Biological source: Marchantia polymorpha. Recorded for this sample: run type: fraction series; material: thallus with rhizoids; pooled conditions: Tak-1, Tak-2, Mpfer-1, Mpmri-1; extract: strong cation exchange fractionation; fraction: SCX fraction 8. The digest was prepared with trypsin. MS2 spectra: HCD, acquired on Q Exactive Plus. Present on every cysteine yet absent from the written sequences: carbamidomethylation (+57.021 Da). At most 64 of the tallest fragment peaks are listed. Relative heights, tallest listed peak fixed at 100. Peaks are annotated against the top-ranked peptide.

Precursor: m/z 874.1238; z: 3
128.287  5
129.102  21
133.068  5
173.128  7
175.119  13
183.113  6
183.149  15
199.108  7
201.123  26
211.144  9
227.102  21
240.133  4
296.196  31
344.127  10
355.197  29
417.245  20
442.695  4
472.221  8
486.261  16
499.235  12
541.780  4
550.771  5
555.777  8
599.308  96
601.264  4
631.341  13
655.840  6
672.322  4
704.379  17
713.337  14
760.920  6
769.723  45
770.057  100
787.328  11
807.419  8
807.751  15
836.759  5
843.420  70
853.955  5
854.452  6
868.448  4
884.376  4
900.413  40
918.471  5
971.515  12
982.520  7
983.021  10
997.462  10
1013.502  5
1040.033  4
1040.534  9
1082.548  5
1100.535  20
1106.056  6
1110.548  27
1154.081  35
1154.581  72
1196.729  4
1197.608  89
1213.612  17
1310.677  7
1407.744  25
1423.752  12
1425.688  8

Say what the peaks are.
175.12: y1 +R; 417.25: y3 +LE; 631.34: y5 +VD; 843.42: y7 +PD; 971.52: y8 +K; 486.26: y8++; 1197.61: y10 +PE; 599.31: y10++; 1407.74: y12 +PI; 704.38: y12++; 853.96: y15++ +GEI; 918.47: y16++ +E; 982.52: y17++ +K; 1040.03: y18++ +D; 1154.08: y20++ +PM; 769.72: y20+++; 807.42: y21+++ +I; 201.12: b2 +IS; 1100.54: b10; 550.77: b10++; 1213.61: b11 +I; 1310.68: b12 +P; 655.84: b12++; 1423.75: b13 +I; 1082.55: y9-H2O; 541.78: y9-H2O++; 183.11: b2-H2O; 296.20: b3-H2O; 173.13: a2; 868.45: precursor-NH3+++; 183.15: internal IP-CO; 199.11: internal PE-CO; 211.14: internal IP; 227.10: internal PE; 344.13: internal PMD; 355.20: internal PEK; 472.22: internal PMDK; 601.26: internal PMDKE; 770.06: y20+++ isotope; 807.75: y21+++ isotope; 854.45: y15++ isotope; 983.02: y17++ isotope; 1040.53: y18++ isotope; 1154.58: y20++ isotope

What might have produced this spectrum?
ISIPMDKEGEIPIPEKPDVDLER (99%)